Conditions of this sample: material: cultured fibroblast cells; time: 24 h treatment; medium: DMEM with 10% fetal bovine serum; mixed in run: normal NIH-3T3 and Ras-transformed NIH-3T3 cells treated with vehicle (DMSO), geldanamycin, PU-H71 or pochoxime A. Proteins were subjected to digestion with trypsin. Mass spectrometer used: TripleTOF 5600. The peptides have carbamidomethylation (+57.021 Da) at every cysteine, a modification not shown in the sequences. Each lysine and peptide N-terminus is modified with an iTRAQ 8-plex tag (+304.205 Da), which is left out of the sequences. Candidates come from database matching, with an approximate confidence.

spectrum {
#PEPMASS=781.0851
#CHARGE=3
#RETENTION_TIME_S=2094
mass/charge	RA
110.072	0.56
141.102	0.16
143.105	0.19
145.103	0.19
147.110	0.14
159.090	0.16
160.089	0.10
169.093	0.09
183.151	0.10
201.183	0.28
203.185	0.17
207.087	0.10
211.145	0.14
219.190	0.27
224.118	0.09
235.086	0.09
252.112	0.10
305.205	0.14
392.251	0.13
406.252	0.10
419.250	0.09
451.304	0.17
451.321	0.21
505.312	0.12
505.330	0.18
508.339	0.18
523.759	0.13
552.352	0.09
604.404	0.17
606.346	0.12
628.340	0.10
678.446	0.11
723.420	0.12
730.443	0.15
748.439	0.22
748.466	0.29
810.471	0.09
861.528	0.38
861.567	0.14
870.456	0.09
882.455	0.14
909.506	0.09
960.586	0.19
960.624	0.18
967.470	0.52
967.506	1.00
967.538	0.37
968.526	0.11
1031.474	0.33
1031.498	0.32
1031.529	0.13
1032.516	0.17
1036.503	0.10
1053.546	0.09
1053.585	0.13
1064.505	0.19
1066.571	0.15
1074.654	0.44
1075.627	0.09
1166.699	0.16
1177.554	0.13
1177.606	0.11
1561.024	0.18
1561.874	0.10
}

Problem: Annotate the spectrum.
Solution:
Imm-H	110.072
b(2)	505.330
b(3)	604.404
b(9)²⁺	606.346
b(5)-H2O	730.443
b(5)	748.439
b(6)	861.528
b(7)	960.586
y(17)²⁺	968.526
y(8)	1031.498
y(9)-CH4SO	1066.571
b(8)	1074.654

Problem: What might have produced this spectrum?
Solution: TVVSGLVNHVPLEQM(ox)QNR
Confidence: secure, 99%

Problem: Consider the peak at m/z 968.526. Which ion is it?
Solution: For m/z 968.526, the assignment is y(17)²⁺: the last 17 residues (VVSGLVNHVPLEQMQNR), charge 2+.

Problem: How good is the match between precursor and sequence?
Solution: Calculated m/z: 781.0915; error: -8.2 ppm.

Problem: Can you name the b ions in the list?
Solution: b2, b3, b5, b6, b7, b8 and b9.

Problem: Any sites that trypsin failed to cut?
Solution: None present.